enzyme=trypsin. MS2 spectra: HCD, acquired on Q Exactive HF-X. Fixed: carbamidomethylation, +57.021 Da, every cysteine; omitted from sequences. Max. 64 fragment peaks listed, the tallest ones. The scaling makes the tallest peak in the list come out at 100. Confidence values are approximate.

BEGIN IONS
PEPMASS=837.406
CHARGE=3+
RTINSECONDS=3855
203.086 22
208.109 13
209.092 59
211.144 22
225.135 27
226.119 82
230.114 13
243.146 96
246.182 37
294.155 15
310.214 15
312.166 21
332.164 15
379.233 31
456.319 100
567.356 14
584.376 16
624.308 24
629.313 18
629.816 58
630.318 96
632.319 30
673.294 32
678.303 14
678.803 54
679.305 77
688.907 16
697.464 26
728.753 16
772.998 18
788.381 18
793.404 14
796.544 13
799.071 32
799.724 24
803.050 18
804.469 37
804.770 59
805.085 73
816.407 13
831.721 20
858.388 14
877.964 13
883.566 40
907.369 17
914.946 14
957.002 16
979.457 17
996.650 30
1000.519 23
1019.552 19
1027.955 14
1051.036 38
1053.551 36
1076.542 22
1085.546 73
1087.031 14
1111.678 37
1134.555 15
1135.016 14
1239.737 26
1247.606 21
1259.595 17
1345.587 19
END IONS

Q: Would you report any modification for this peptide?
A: The answer is yes: phosphorylation on S3 and oxidation on M8.

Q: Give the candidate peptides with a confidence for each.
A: NKS(ph)TSSAM(ox)SGSHQDLSVIQPIVK
Assignment confidence: 90%
Could also be: NKST(ph)SSAM(ox)SGSHQDLSVIQPIVK, probability 5%

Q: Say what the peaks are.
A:
internal-PI 211.144
b2-H2O 225.135
b2-NH3 226.119
b2 243.146
y2 246.182
internal-PIV 310.214
b3-H3PO4 312.166
y4 456.319
y5-NH3 567.356
y5 584.376
y12++ 688.907
y6 697.464
y7 796.544
parent-NH3+++ 831.721
b17-H3PO4++ 858.388
y16++ 877.964
y8 883.566
b17++ 907.369
b18-H3PO4++ 914.946
y18++ 957.002
y9 996.650
y19++ 1000.519
b19++ 1027.955
y20++ 1051.036
y21-H3PO4++ 1085.546
y10 1111.678
y21++ 1134.555
y11 1239.737

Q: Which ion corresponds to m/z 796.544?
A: At m/z 796.544: y7, corresponding to the last 7 residues (VIQPIVK), charge 1+.